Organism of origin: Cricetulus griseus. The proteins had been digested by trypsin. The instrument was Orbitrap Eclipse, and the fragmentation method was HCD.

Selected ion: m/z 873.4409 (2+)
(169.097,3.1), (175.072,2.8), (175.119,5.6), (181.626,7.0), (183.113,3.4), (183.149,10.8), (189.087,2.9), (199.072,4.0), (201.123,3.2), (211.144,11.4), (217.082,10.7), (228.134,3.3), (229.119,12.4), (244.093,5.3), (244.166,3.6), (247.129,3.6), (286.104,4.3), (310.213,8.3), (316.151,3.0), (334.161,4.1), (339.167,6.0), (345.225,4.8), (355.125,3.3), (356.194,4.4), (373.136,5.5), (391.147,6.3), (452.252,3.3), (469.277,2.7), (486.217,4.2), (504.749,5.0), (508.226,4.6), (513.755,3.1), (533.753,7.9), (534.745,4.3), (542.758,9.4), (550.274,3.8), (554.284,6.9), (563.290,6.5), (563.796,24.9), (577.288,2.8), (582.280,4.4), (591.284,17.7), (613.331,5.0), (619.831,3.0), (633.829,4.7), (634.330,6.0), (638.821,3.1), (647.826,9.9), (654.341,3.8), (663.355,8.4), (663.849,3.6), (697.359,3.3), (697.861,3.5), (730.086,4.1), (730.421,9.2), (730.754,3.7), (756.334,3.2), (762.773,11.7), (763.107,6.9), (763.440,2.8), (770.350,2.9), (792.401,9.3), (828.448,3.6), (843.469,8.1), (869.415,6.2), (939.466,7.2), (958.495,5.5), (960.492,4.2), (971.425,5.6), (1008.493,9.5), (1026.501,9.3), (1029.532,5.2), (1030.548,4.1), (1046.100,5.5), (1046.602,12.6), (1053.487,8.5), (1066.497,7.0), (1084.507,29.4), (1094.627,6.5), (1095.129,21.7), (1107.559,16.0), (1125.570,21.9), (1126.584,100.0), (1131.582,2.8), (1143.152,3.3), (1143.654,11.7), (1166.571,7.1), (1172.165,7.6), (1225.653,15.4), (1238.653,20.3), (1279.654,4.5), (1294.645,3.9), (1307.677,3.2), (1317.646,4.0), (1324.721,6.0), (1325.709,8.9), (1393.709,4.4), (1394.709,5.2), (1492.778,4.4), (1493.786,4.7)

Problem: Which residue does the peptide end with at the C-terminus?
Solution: Valine, i.e. V.

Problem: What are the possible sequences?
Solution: LNQHGIEFSVISSSEV
P(correct): 99%
Next best: none

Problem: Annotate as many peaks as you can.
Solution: 247.13 = y2 | 334.16 = y3 | 508.23 = y5 | 228.13 = b2 | 356.19 = b3 | 550.27 = b5 | 663.36 = b6 | 792.40 = b7 | 939.47 = b8 | 1026.50 = b9 | 513.76 = b9²⁺ | 1125.57 = b10 | 563.29 = b10²⁺ | 1238.65 = b11 | 619.83 = b11²⁺ | 229.12 = y2-H2O | 316.15 = y3-H2O | 339.17 = b3-NH3 | 1008.49 = b9-H2O | 504.75 = b9-H2O²⁺ | 1107.56 = b10-H2O | 554.28 = b10-H2O²⁺ | 1307.68 = b12-H2O | 654.34 = b12-H2O²⁺ | 1394.71 = b13-H2O | 697.86 = b13-H2O²⁺ | 391.15 = internal SSSE